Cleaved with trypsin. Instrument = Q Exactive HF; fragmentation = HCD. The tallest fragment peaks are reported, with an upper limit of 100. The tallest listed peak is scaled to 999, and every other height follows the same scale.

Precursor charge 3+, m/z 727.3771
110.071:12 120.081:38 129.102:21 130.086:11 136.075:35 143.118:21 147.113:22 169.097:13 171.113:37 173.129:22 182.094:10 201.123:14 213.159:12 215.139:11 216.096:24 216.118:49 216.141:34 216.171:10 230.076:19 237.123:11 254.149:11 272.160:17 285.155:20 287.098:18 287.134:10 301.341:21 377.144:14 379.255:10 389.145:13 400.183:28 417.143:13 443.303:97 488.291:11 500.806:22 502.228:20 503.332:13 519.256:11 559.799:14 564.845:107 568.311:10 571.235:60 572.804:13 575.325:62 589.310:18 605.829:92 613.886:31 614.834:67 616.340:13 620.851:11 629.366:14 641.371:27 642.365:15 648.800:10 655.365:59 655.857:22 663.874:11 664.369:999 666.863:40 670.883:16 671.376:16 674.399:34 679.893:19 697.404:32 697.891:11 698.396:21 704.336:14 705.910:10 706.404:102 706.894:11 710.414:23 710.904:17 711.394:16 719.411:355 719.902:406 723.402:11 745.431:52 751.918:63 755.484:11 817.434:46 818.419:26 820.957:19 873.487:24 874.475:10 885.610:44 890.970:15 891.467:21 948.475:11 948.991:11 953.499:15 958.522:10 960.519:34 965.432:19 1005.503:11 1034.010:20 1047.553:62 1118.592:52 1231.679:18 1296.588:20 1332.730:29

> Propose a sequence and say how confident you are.
LGNDFMGITLASSQAVSNARK 99%

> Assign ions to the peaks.
imm(F) 120.081, y1-18 129.102, y1-17 130.086, a2 143.118, y1 147.113, b2 171.113, b3 285.155, b4 400.183, y4 488.291, y11^2+ 559.799, y5 575.325, y12^2+ 616.340, y13^2+ 666.863, y6 674.399, y14^2+ 723.402, y7 745.431, y15^2+ 751.918, y16^2+ 817.434, y8 873.487, y17^2+ 890.970, y17^2+ M+1 891.467, y18^2+ 948.475, y9 960.519, y19^2+ 1005.503, y20^2+ 1034.010, y10 1047.553, y11 1118.592, y12 1231.679, y13 1332.730

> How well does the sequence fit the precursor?
Computed m/z 727.3758, giving +1.8 ppm error.

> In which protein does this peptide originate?
Glyoxalase domain-containing protein 4 (Glod4, Q9CPV4), residues 82 to 102.